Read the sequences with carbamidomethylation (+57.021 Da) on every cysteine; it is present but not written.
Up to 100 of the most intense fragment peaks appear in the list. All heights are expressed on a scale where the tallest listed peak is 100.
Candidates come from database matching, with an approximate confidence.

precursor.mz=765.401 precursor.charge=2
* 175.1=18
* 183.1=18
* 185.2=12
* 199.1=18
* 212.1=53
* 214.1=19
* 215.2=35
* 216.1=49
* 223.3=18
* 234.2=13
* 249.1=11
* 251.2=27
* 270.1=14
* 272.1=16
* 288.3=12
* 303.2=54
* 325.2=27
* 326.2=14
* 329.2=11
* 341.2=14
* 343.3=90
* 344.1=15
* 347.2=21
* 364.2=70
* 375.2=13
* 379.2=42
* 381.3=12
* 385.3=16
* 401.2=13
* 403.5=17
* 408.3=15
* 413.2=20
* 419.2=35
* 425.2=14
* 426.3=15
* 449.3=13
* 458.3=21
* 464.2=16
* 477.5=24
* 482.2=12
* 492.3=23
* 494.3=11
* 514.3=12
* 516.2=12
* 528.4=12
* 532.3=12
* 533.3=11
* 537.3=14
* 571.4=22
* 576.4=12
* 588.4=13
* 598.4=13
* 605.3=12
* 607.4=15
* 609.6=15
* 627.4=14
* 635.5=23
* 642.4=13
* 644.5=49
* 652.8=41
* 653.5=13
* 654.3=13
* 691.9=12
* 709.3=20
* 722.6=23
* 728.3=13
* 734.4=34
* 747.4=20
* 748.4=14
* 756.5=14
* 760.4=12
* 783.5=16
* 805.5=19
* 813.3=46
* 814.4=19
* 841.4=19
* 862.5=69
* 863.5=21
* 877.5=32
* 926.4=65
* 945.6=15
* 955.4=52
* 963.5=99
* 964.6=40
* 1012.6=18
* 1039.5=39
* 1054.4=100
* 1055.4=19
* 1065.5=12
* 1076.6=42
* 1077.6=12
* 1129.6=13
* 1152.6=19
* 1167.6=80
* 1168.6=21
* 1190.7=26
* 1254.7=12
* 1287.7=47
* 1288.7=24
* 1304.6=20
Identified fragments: 175.1 y1, 215.2 a2, 343.3 y3, 403.5 y7^2+, 426.3 a4, 458.3 y4, 571.4 y5, 644.5 y12^2+, 734.4 y6, 756.5 precursor-H2O^2+, 805.5 y7, 862.5 y8, 863.5 y8 isotope, 945.6 y9-H2O, 963.5 y9, 964.6 y9 isotope, 1076.6 y10, 1077.6 y10 isotope, 1190.7 y11, 1287.7 y12, 1288.7 y12 isotope
Interpretation: EIPNLTGAYLDPAR
Posterior probability: 99%
Modified residues: none | Molecular formula: C68H108N18O22 | Theoretical neutral mass: 1528.7886 Da | Explained intensity: 29% | Cleavages seen: 11 of 13

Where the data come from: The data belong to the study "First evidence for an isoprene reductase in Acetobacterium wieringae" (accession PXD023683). An anaerobic enrichment culture dominated by Acetobacterium wieringae (with a minor Comamonas sp.) was grown on H2/bicarbonate with or without isoprene to find proteins involved in isoprene reduction to methylbutene. Label-free comparative metaproteomics of replicate cultures from both conditions was combined with metagenome-assembled genomes. Pooled cell aggregates bead-beaten, 30 kDa filter washed, FASP with DTT/iodoacetamide and trypsin; nanoLC C18 30 min gradient, Orbitrap Fusion Lumos positive ESI data-dependent acquisition, label-free. Proteolysis: trypsin. The mass spectrometer used was Orbitrap Fusion Lumos, with HCD as the fragmentation method. The fragment scans are low resolution (about ±0.5 m/z).